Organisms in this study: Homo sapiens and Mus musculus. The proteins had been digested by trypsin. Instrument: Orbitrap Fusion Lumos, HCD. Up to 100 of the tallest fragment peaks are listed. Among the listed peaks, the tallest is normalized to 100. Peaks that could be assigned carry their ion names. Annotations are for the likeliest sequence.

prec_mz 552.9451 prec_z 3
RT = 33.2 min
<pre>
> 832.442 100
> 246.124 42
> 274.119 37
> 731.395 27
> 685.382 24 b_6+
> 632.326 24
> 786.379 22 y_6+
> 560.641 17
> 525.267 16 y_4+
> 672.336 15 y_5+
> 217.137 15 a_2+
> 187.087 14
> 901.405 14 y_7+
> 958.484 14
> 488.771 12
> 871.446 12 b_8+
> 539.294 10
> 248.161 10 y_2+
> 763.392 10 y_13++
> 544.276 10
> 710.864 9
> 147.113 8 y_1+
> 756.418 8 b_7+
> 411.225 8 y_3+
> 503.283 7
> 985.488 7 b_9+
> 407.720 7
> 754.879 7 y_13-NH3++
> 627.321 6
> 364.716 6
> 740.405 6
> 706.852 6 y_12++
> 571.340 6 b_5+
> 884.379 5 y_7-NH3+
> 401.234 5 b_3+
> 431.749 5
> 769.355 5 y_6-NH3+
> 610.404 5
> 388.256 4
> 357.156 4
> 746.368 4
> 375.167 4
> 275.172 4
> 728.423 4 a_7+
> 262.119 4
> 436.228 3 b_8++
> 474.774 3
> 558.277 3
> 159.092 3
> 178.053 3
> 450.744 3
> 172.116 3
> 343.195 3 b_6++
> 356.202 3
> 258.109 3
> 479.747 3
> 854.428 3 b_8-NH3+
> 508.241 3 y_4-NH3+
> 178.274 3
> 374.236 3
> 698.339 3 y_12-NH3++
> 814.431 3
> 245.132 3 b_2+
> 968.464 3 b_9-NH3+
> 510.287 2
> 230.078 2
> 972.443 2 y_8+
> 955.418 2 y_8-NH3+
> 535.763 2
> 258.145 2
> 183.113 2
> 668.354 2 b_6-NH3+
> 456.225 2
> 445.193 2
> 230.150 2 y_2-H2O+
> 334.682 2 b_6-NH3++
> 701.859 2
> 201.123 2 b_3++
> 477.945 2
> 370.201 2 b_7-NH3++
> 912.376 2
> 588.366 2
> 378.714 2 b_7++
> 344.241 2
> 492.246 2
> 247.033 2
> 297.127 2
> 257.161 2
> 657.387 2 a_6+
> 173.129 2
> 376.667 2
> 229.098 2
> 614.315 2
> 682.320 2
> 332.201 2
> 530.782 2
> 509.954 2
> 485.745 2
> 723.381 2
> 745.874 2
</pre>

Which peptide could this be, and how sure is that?
* MLRLGNADNFNYTK | 99%
Probable co-eluting peptide: SWTVEDLQK [z=2] - b_2+ (274.119), y_2+ (275.172), b_3+ (375.167), y_3+ (388.256), y_4+ (503.283), y_5+ (632.326), y_6+ (731.395), y_7+ (832.442)